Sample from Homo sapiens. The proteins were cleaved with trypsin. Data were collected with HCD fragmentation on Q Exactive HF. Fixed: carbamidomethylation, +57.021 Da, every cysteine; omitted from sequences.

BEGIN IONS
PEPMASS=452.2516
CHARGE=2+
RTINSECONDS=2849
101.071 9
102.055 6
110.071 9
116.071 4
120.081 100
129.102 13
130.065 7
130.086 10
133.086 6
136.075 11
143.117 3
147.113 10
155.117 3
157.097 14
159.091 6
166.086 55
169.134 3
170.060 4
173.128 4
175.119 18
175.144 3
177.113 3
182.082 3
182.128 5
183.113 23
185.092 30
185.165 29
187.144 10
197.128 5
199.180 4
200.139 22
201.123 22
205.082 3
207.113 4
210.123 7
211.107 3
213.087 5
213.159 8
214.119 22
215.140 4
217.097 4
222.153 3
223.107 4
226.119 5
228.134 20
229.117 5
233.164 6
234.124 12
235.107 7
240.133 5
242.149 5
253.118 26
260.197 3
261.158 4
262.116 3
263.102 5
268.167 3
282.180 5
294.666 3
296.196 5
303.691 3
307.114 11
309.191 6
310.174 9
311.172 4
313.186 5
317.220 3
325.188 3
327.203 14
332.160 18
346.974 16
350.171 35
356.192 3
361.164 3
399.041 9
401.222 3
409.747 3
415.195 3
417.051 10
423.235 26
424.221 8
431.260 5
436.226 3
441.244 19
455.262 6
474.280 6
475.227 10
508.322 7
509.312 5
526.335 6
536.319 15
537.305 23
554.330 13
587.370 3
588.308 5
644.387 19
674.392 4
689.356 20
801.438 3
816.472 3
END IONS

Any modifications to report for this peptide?
Nope.

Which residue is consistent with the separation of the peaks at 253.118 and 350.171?
Delta = 97.053; match: proline (P) (residue mass 97.053).

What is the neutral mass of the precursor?
Neutral mass: 902.489 Da; formula: (m/z − 1.00728) × 2.

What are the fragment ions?
166.09 [y1 +F], 253.12 [y2 +S], 350.17 [y3 +P], 228.13 [b2 +QV], 327.20 [b3 +V], 441.24 [b4 +N], 554.33 [b5 +I], 235.11 [y2-H2O], 332.16 [y3-H2O], 210.12 [b2-H2O], 211.11 [b2-NH3], 309.19 [b3-H2O], 310.17 [b3-NH3], 423.24 [b4-H2O], 424.22 [b4-NH3], 536.32 [b5-H2O], 537.31 [b5-NH3], 101.07 [a1], 200.14 [a2], 526.34 [a5], 157.10 [int. PS-CO], 185.09 [int. PS], 214.12 [int. VN], 313.19 [int. VVN], 325.19 [int. NIP], 120.08 [Imm-F]

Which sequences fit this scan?
QVVNIPSF
How sure: secure
Not ruled out: nothing close